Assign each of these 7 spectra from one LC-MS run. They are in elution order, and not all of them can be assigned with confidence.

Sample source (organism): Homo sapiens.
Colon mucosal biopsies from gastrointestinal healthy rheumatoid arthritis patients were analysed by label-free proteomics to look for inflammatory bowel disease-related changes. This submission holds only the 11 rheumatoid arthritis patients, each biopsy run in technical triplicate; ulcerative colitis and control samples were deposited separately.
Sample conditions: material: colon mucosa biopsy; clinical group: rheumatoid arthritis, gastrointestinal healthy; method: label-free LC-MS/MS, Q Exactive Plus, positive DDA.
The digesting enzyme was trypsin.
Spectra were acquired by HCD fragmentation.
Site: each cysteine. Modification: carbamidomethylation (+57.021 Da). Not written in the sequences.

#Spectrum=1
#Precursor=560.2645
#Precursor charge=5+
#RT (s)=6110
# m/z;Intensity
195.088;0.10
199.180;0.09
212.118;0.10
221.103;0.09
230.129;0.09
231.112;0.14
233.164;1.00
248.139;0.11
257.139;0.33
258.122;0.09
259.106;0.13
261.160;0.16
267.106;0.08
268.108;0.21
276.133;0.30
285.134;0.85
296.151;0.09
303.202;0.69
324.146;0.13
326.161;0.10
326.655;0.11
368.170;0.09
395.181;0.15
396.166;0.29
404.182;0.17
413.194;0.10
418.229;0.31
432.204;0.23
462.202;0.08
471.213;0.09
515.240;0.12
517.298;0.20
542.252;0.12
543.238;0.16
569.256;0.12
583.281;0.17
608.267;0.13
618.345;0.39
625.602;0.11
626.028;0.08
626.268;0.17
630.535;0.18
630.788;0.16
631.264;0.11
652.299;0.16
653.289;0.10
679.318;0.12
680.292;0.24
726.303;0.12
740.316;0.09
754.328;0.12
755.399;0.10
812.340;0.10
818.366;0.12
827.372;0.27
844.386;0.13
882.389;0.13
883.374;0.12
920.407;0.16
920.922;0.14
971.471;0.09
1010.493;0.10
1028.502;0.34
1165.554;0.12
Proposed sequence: LFQFHFHWGSTNEHGSEHTVDGVK via the M+1 peak
Estimated confidence: probable
Modified residues: none; Intensity explained: 43%; Organism: Homo sapiens
Peak assignments:
233.164: a2
303.202: y3
618.345: y6
1028.502: y10
418.229: y4
827.372: y16^2
432.204: y12^3
517.298: y5
583.281: y11^2
920.407: y17^2
261.160: b2
608.267: internal-HFHW
569.256: internal-FHFH
754.328: y20^3
1165.554: y11
818.366: y16-H2O^2
413.194: internal-QFH
755.399: y7
1010.493: y10-H2O
971.471: y9
471.213: internal-FHW

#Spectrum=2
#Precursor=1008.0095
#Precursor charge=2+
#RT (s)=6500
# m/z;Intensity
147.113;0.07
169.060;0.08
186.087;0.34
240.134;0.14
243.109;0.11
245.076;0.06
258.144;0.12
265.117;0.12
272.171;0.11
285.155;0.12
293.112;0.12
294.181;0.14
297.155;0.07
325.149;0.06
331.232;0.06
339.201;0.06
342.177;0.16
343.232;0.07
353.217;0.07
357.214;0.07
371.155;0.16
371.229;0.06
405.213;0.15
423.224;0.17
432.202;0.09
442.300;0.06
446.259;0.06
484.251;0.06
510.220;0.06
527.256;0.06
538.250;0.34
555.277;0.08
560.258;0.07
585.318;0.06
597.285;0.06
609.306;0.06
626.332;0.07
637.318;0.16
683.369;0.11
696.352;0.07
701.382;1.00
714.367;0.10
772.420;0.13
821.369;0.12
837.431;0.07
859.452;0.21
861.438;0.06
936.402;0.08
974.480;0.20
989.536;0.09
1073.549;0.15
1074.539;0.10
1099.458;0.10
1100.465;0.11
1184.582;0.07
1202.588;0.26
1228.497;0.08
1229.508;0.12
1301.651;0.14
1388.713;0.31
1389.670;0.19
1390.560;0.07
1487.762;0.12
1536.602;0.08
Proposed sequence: GQVGGQVSVEVDSAPGTDLAK via the M+1 peak
Estimated confidence: probable
Modified residues: none; Intensity explained: 48%; Organism: Homo sapiens
Peak assignments:
701.382: y7
186.087: b2
1202.588: y12
859.452: y9
974.480: y10
371.155: internal-DSAP
342.177: b4
1073.549: y11
1301.651: y13
772.420: y8
1487.762: y15
285.155: b3
243.109: internal-GGQ
683.369: y7-H2O
169.060: b2-NH3
555.277: internal-PGTDLA
147.113: y1
626.332: b7
1184.582: y12-H2O
609.306: b7-NH3
446.259: y4
325.149: b4-NH3
331.232: y3
527.256: b6

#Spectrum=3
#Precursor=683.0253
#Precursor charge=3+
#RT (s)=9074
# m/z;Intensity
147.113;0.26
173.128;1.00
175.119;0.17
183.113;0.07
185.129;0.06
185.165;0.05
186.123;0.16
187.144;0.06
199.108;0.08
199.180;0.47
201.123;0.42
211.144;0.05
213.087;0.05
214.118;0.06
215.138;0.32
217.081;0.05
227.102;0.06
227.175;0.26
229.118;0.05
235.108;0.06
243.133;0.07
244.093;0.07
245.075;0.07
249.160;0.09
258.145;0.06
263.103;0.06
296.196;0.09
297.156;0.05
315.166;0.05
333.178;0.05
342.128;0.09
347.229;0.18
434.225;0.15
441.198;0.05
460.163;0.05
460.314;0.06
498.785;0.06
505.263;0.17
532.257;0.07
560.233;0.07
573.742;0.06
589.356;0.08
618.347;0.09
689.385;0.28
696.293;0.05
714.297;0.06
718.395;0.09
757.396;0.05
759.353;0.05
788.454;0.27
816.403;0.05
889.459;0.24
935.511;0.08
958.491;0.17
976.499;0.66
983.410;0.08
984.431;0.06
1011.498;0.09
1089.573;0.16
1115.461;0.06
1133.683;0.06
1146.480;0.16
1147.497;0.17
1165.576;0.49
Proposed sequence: LISLTDENALSGNEELTVK via the M+1 peak
Estimated confidence: probable
Modified residues: none; Intensity explained: 31%; Organism: Homo sapiens
Peak assignments:
976.499: y9
199.180: a2
147.113: y1
227.175: b2
889.459: y8
347.229: y3
958.491: y9-H2O
1089.573: y10
718.395: y6
296.196: b3-H2O
589.356: y5
460.314: y4
258.145: internal-LSG

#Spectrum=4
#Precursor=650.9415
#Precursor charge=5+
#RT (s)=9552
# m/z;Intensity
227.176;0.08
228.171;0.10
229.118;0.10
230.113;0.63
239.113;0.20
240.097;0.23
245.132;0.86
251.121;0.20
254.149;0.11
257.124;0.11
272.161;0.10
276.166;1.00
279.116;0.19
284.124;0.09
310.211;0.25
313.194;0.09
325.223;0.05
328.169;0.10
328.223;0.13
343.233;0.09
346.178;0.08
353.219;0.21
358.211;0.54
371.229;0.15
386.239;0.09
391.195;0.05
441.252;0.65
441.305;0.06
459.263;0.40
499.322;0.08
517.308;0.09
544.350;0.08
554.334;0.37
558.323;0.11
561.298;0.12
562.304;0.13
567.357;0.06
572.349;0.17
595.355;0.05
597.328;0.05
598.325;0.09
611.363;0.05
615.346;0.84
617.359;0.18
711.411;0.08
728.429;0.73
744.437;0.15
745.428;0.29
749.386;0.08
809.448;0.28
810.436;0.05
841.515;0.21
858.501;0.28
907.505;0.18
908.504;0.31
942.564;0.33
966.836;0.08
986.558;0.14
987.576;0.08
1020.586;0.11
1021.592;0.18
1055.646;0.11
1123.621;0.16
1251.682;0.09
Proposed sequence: QQPADAAARPGVHETLNEIQHQLQLLDTR via the M+1 peak
Estimated confidence: probable
Modified residues: none; Intensity explained: 23%; Organism: Homo sapiens
Peak assignments:
276.166: y2
745.428: y6
858.501: y7
240.097: b2-NH3
239.113: b2-H2O
617.359: y5
1123.621: y9
986.558: y8
562.304: y9^2
254.149: internal-PGV
257.124: b2
284.124: internal-PAD
1251.682: y10
391.195: y3

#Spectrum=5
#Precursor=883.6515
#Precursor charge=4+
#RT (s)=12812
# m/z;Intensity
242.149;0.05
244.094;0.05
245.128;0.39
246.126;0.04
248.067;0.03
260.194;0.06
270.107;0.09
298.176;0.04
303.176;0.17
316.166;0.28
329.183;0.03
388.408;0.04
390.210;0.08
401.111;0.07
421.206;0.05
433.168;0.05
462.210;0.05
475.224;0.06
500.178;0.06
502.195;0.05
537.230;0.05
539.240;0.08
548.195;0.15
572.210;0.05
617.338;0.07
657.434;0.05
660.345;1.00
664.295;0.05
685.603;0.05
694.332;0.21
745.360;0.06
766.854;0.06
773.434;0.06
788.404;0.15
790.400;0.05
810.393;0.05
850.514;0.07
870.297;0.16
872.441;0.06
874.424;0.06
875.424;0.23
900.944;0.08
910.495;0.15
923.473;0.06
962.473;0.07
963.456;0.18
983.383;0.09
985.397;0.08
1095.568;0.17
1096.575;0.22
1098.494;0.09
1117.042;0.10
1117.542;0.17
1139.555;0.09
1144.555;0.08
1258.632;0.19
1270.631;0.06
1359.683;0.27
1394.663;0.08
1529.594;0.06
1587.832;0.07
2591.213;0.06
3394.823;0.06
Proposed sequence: DGSCSAEYIPFAPGDYDVNITYGGAHIPGSPFR via the M+1 peak
Estimated confidence: possible
Next best: DGSCSAEYIPFAPGDYDVN(deam)ITYGGAHIPGSPFR, possible
Either deamidation, or the instrument picked a heavier isotope.
Organism: Homo sapiens
Peak assignments (top candidate):
660.345: y6
245.128: y4-NH3^2
316.166: internal-PFA
1359.683: y13
1096.575: y11 iso1
1258.632: y12
1117.542: y21^2 iso1
1095.568: y11
870.297: b8
910.495: y8
1117.042: y21^2
983.383: b9
270.107: internal-PGD
900.944: y17^2
773.434: y7
329.183: internal-NIT

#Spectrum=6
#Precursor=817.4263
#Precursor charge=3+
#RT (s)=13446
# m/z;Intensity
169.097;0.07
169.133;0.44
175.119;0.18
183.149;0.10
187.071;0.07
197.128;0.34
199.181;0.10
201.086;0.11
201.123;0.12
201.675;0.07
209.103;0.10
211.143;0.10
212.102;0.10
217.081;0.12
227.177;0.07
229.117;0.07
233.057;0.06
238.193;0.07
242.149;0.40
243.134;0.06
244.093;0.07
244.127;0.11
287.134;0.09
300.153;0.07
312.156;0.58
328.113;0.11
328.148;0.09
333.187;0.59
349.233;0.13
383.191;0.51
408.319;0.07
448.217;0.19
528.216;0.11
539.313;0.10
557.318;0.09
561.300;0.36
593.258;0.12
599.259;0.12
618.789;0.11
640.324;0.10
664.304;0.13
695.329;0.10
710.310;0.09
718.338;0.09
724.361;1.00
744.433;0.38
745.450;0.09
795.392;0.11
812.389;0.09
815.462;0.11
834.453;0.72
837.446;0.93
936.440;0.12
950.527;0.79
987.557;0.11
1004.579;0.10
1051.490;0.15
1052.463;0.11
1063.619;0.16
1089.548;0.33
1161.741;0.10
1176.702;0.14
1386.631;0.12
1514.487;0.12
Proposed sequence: ADKDQANDGLSSALLILYLDSAR via the M+1 peak
Estimated confidence: probable
Modified residues: none; Intensity explained: 37%; Organism: Homo sapiens
Peak assignments:
724.361: y6
837.446: y7
950.527: y8
333.187: y3
561.300: y5
448.217: y4
175.119: y1
1063.619: y9
1176.702: y10
593.258: b12-NH3^2
1386.631: b14
187.071: b2

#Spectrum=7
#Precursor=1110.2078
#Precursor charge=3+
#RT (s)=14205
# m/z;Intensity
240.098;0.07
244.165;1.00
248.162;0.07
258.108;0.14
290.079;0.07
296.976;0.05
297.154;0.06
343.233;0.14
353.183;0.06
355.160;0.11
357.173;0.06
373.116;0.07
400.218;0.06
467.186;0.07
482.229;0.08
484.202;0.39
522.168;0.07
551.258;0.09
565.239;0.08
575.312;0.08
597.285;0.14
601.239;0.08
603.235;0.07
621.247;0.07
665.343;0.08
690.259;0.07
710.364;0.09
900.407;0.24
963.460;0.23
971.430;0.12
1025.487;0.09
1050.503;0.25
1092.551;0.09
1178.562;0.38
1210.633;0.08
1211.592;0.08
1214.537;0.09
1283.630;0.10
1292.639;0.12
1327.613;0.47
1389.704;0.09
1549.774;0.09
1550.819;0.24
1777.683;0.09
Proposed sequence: GEAVDEGEIAENLPEQEILIQSVCETMVPK via the M+1 peak
Estimated confidence: probable
Modified residues: only the fixed ones; Intensity explained: 67%; Organism: Homo sapiens
Peak assignments:
244.165: y2
1327.613: b13
484.202: internal-PEQE
1178.562: y10
1050.503: y9
900.407: b9
963.460: y8
343.233: y3
258.108: b3
597.285: internal-PEQEI
971.430: b10
355.160: internal-PEQ
1214.537: b12
575.312: y5
601.239: b6
482.229: y8^2
522.168: internal-CETM
240.098: b3-H2O
290.079: internal-CE
357.173: b4